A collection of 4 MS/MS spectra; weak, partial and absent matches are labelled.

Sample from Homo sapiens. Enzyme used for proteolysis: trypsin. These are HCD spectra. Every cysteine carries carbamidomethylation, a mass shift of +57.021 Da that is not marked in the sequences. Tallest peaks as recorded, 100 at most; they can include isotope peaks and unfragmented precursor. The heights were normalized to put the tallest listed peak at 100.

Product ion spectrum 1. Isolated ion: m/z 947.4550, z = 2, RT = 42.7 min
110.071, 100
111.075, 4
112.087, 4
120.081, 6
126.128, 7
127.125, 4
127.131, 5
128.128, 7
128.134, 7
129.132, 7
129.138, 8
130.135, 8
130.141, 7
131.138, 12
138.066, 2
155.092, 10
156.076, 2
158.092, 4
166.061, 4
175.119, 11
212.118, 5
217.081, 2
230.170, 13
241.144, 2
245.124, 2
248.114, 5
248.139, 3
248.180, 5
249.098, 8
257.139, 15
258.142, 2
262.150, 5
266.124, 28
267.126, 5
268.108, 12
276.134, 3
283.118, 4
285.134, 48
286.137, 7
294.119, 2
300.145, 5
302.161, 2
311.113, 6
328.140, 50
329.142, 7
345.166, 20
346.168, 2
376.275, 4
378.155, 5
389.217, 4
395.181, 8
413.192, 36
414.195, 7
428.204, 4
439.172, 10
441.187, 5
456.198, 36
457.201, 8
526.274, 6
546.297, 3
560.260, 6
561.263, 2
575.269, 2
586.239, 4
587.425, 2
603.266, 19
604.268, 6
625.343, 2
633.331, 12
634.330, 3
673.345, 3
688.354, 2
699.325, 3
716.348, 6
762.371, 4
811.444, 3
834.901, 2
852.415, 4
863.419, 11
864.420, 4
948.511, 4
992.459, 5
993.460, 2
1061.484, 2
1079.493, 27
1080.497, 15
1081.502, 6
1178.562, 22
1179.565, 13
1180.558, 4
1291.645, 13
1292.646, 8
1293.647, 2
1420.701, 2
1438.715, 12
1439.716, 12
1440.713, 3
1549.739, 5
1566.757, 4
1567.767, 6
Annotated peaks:
- y1, 175.12
- y2, 262.15
- y5, 546.30
- y6, 633.33
- y7, 762.37
- y8, 863.42
- y9, 992.46
- y10, 1079.49
- y11, 1178.56
- y12, 1291.65
- y13, 1438.72
- y14, 1566.76
- y15²⁺, 852.42
- b2, 328.14
- b3, 456.20
- b4, 603.27
- b5, 716.35
- y1-NH3, 158.09
- y2-NH3, 245.12
- y10-H2O, 1061.48
- y13-H2O, 1420.70
- y14-NH3, 1549.74
- b3-NH3, 439.17
- b4-NH3, 586.24
- b5-NH3, 699.33
- a2, 300.15
- a3, 428.20
- a4, 575.27
- a5, 688.35
- internal SE, 217.08
- internal QF-CO, 248.14
- internal HQ, 266.12
- internal QF, 276.13
- internal QFL, 389.22
- internal HQF, 413.19
- internal HQFL, 526.27
- imm. H, 110.07
- imm. R-NH3, 112.09
- imm. F, 120.08
- imm. H+i, 111.08
- internal HQ+i, 267.13
- b2+i, 329.14
- internal HQF+i, 414.20
- b3+i, 457.20
- b4+i, 604.27
- y6+i, 634.33
- y8+i, 864.42
- y9+i, 993.46
- y10+i, 1080.50
- y10+2i, 1081.50
- y11+i, 1179.57
- y11+2i, 1180.56
- y12+i, 1292.65
- y12+2i, 1293.65
- y13+i, 1439.72
- y13+2i, 1440.71
- y14+i, 1567.77
Interpretation: (carb)-FHQFLVSETESGNISR
Chance of being right: 99%
Precursor error: -3.3 ppm
Explained intensity: 67%
Protein: RNA cytosine C(5)-methyltransferase NSUN2 (NSUN2, Q08J23)
Precursor neutral mass: 1892.895 Da

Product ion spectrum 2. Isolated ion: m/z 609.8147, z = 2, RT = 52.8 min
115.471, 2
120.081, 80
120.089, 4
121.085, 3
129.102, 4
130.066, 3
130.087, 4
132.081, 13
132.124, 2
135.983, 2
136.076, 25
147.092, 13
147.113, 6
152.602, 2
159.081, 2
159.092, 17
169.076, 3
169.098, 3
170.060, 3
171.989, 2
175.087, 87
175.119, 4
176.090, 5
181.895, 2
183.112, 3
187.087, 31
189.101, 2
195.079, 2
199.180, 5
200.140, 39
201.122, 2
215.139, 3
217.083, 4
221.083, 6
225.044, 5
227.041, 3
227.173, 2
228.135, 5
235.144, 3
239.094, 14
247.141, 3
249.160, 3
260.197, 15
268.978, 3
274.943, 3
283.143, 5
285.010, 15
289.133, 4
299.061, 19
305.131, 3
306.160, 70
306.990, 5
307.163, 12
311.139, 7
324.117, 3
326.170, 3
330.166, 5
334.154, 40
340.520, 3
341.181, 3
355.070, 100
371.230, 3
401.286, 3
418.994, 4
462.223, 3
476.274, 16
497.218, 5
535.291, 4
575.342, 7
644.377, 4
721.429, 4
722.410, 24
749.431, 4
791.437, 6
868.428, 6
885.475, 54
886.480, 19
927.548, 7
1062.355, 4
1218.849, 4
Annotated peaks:
- y1, 147.11
- y2, 260.20
- y4, 476.27
- y5, 575.34
- y6, 722.41
- y7, 885.48
- b2, 334.15
- b3, 497.22
- y1-H2O, 129.10
- y1-NH3, 130.09
- y3-H2O, 371.23
- a2, 306.16
- internal SQ(deam), 217.08
- internal YF-CO, 283.14
- internal YF, 311.14
- internal SQ(deam)L, 330.17
- imm. F, 120.08
- imm. Y, 136.08
- imm. W, 159.09
- imm. F+i, 121.09
- a2+i, 307.16
- y7+i, 886.48
Interpretation: FWYFVSQ(deam)LK
Chance of being right: 99%
Precursor error: +2.3 ppm
Explained intensity: 46%
Protein: Large ribosomal subunit protein eL20 (RPL18A, Q02543)
Precursor neutral mass: 1217.615 Da

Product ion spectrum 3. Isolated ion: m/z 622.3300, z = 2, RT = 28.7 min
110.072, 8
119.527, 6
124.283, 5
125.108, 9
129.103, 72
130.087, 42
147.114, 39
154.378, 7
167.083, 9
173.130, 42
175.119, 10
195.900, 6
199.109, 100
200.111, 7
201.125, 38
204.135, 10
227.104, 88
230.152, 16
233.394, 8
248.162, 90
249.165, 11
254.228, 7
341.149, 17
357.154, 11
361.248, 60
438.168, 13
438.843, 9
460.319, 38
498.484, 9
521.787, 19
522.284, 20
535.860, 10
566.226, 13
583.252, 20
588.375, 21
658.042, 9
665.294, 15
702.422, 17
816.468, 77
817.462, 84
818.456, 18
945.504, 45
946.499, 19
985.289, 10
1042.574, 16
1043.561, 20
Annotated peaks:
- y1, 147.11
- y2, 248.16
- y3, 361.25
- y4, 460.32
- y5, 588.38
- y6, 702.42
- y7, 816.47
- y8, 945.50
- y9, 1042.57
- y9²⁺, 521.79
- b2, 201.13
- y1-H2O, 129.10
- y1-NH3, 130.09
- y2-H2O, 230.15
- a2, 173.13
- internal PE-CO, 199.11
- internal PE, 227.10
- internal PEN, 341.15
- internal NNQ, 357.15
- internal PENNQ, 583.25
- internal PE-CO+i, 200.11
- y2+i, 249.17
- y9²⁺+i, 522.28
- y8+i, 946.50
Interpretation: LSPENNQVLTK as its M+1 isotope
Chance of being right: 75%
Not ruled out: LSPEN(deam)NQVLTK (confidence 15%)
A deamidated peptide is hard to tell from a heavier isotope of the unmodified one.
Protein: Transcription initiation factor TFIID subunit 12 (TAF12, Q16514)
Precursor neutral mass: 1242.645 Da (M+1 peak)

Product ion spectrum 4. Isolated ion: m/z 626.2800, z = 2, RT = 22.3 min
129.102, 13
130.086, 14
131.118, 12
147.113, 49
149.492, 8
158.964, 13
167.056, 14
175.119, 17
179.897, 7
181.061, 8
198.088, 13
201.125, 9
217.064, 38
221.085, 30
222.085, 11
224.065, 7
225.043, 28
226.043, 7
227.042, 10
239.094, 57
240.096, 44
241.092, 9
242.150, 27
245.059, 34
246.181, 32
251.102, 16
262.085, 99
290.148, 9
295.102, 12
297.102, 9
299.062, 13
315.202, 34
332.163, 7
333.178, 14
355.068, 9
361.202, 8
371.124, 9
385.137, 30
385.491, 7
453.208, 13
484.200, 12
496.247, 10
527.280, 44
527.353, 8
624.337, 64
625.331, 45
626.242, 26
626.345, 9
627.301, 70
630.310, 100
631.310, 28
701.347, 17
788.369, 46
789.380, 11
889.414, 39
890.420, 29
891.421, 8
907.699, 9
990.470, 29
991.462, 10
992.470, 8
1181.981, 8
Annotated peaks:
- y1, 147.11
- y2, 246.18
- y6, 630.31
- y7, 701.35
- y10, 990.47
- b2, 262.09
- y1-H2O, 129.10
- y1-NH3, 130.09
- b2-CH4SO, 198.09
- b2-NH3, 245.06
- internal PGDD, 385.14
- y6+i, 631.31
Interpretation: M(ox)NTTSAPGDDVK
Chance of being right: 99%
Precursor error: +0.5 ppm
Explained intensity: 32%
Protein: Dedicator of cytokinesis protein 2 (DOCK2, Q92608)
Precursor neutral mass: 1250.545 Da